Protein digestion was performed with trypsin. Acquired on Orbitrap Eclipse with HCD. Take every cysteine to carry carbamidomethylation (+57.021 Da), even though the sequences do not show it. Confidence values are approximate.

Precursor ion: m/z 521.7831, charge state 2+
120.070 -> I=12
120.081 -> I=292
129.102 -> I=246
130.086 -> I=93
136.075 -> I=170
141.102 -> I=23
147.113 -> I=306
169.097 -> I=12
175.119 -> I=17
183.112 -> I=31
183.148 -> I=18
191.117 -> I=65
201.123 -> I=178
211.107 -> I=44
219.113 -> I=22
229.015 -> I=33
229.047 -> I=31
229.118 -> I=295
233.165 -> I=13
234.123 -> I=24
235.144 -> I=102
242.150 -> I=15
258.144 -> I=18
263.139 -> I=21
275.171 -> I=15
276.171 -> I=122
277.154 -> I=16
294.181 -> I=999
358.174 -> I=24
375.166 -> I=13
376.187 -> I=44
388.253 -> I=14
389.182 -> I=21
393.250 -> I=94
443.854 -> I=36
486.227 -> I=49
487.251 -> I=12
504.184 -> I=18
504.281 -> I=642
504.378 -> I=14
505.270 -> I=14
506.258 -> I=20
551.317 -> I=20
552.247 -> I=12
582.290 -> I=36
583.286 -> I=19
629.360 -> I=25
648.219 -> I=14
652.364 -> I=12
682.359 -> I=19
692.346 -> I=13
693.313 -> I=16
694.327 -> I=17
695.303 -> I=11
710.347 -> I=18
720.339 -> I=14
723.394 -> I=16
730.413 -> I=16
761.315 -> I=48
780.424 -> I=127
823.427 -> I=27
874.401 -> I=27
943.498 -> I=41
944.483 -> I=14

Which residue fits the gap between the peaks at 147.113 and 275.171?
The match is glutamine (Q): gap 128.058, residue mass 128.059.

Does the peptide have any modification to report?
Negative.

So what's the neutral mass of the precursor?
1041.552 Da, where the mass equals 2 times (m/z − 1.00728).

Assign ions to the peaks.
147.113 → y1
275.171 → y2
388.253 → y3
551.317 → y4
652.364 → y5
723.394 → y6
780.424 → y7
943.498 → y8
263.139 → b2
129.102 → y1-H2O
130.086 → y1-NH3
258.144 → y2-NH3
235.144 → a2
136.075 → immonium Y

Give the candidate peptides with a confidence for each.
VYGATYLQK
Probability correct: 99%
Competing matches: nothing close